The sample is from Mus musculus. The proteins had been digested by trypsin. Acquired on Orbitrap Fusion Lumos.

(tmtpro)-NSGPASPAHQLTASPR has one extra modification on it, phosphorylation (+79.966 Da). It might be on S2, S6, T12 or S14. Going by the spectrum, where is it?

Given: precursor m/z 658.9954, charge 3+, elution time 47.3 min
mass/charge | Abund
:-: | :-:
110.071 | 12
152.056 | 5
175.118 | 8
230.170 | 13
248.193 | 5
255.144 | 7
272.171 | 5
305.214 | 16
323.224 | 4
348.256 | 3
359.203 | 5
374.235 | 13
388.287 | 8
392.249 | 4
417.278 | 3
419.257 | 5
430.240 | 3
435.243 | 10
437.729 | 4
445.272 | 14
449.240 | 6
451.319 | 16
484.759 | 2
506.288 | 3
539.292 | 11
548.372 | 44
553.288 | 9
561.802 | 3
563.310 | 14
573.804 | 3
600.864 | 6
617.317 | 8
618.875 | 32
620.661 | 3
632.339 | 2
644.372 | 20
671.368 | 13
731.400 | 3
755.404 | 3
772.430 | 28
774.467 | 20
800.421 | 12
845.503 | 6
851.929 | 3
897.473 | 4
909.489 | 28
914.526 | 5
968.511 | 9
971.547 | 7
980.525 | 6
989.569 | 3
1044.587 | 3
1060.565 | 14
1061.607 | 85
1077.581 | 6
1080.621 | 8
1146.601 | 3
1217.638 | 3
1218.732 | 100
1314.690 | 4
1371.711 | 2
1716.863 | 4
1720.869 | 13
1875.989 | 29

Supporting ion data: b2 at 506.288, b3 at 563.310 and b5 at 731.400. Fit: S6, not S2. Compatible with y6 at 644.372, y7 at 772.430 and y8 at 909.489: S6. Not compatible: T12. y6 at 644.372, y7 at 772.430 and y8 at 909.489 will fit S6 but will not fit S14. The modification resides on S6; written in full, (tmtpro)-NSGPAS(ph)PAHQLTASPR.

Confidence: 0.99
Annotated peaks: y1 at 175.118 | y2 at 272.171 | y3 at 359.203 | y4 at 430.240 | y6 at 644.372 | y7 at 772.430 | y8 at 909.489 | y9 at 980.525 | y10 at 1077.581 | y10++ at 539.292 | b1 at 419.257 | b2 at 506.288 | b3 at 563.310 | b5 at 731.400 | y2-NH3 at 255.144 | y7-NH3 at 755.404 | y11-H3PO4 at 1146.601 | y11-H3PO4++ at 573.804 | y12-H3PO4 at 1217.638 | y13-H3PO4 at 1314.690 | y14-H3PO4 at 1371.711 | b6-H3PO4 at 800.421 | b7-H3PO4 at 897.473 | b8-H3PO4 at 968.511 | b9-H3PO4++ at 553.288 | b10-H3PO4++ at 617.317 | immonium H at 110.071 | cleaved tag at 305.214